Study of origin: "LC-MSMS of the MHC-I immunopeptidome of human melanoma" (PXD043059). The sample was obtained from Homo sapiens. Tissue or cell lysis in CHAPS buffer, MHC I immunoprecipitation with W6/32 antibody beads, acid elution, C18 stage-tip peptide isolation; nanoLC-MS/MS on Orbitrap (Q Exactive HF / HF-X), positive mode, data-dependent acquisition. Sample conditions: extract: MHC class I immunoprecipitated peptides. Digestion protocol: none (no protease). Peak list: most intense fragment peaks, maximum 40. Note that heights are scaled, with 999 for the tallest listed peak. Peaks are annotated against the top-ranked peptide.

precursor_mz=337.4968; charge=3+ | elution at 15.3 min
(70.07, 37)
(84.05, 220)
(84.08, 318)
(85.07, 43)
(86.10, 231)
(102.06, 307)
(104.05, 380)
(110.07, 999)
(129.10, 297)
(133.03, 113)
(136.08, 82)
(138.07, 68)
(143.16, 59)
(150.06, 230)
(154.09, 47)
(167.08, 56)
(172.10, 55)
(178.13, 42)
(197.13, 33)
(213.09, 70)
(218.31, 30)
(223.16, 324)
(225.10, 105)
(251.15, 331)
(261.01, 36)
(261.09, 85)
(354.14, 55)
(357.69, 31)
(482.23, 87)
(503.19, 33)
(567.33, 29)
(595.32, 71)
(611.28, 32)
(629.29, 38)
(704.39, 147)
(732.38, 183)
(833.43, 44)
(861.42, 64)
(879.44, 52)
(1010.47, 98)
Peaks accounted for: 84.05 [immonium E-H2O] | 84.08 [immonium K-NH3] | 86.10 [immonium L/I] | 102.06 [immonium E] | 104.05 [immonium M] | 110.07 [immonium H] | 150.06 [y1] | 223.16 [a2] | 225.10 [SH internal] | 251.15 [b2] | 261.09 [y2-H2O] | 354.14 [ESH internal] | 357.69 [b6-H2O++] | 482.23 [KESH internal] | 503.19 [y4] | 567.33 [a5] | 595.32 [b5] | 704.39 [a6] | 732.38 [b6] | 833.43 [a7] | 861.42 [b7] | 1010.47 [parent]
Sequences that fit:
* HLKESHEM, probability 99%
Modifications: none | Molecular formula: C42H67N13O14S | Monoisotopic mass: 1009.4651 Da | Precursor error: +3.4 ppm | Share of listed intensity explained: 79% | Cleavages seen: 5 of 7 | Protein: Sperm-associated antigen 5 (SPAG5, Q96R06) | Location: 486-493 | Species: Homo sapiens | Measured neutral mass: 1009.469 Da | Order not fixed by the main ion series: H1-L2, K3-E4